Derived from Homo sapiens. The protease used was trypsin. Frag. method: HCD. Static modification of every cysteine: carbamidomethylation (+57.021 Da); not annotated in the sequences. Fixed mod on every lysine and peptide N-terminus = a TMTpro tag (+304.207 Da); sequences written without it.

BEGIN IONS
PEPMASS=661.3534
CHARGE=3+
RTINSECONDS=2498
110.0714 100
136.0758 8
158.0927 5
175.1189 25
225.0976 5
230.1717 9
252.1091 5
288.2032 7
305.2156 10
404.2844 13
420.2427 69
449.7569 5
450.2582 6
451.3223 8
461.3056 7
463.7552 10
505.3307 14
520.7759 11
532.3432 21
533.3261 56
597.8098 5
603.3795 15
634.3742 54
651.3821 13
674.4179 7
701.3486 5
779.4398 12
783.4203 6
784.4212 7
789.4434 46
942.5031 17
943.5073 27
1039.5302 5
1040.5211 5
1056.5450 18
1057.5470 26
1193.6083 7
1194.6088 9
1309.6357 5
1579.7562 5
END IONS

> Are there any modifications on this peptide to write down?
The answer is no.

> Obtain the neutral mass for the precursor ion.
Neutral mass: 1981.038 Da; formula: (m/z − 1.00728) × 3.

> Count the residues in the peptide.
Its length is 15 residues.

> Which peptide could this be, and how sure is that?
VGAAADHNYQSYILR
P(correct): 99%

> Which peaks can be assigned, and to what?
imm. H at 110.0714 | imm. Y at 136.0758 | y1-NH3 at 158.0927 | y1 at 175.1189 | int HN at 252.1091 | y2 at 288.2032 | tag ion at 305.2156 | b1 at 404.2844 | b2 at 461.3056 | b7 2+ at 463.7552 | b8 2+ at 520.7759 | b3 at 532.3432 | b4 at 603.3795 | y5 at 651.3821 | b5 at 674.4179 | y6 at 779.4398 | b6 at 789.4434 | y7 at 942.5031 | y8-NH3 at 1039.5302 | y8 at 1056.5450 | y9 at 1193.6083 | y9 13C at 1194.6088

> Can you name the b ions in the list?
b1, b2, b3, b4, b5, b6, b7 and b8.

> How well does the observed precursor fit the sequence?
Since the calculated m/z is 661.3520, the error works out to +2.1 ppm.

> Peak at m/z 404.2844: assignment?
Peak m/z 404.2844 -> b1: the first residue (V), charge 1+.

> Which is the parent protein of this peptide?
FH1/FH2 domain-containing protein 1 (FHOD1, Q9Y613), residues 168 to 182.